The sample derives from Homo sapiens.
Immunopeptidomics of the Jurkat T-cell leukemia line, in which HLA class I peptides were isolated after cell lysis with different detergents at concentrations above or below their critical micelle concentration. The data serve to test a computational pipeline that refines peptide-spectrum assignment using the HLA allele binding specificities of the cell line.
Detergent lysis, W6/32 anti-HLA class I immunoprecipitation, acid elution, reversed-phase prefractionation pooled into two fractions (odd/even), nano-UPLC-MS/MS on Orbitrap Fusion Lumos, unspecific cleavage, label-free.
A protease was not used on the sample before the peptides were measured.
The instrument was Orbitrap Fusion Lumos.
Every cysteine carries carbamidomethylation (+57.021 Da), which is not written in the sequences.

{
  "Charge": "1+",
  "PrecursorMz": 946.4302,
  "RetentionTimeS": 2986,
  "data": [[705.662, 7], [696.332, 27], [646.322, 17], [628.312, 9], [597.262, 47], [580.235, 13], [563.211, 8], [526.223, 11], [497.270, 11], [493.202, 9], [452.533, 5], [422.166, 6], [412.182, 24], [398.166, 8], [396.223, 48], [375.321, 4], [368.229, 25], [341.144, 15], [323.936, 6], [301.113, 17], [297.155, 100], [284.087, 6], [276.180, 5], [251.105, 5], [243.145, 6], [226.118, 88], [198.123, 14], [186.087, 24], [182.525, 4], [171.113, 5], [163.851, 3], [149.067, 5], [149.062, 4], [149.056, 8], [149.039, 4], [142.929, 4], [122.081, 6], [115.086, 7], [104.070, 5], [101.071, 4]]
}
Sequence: NADPQAVTM, probability 99%
Modified residues: none
Chemical formula: C38H63N11O15S
Mass error: +0.4 ppm
Share of listed intensity explained: 61%
Cleavages seen: 6 of 8
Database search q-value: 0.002
Source protein: Melanoma-associated antigen D2 (MAGED2, Q9UNF1)
Protein positions: 110-118
Species: Homo sapiens
Precursor neutral mass: 945.423 Da
Stretches of unproven order: N1-A2, T8-M9
Labelled peaks: imm(Q) (101.07); b2 (186.09); y2 (251.11); int. PQA (297.16); b3 (301.11); int. DPQ (341.14); int. PQAV (396.22); b4 (398.17); int. ADPQ (412.18); int. PQAVT (497.27); b5 (526.22); b6-NH3 (580.24); b6 (597.26); y6-H2O (628.31); y6 (646.32); b7 (696.33)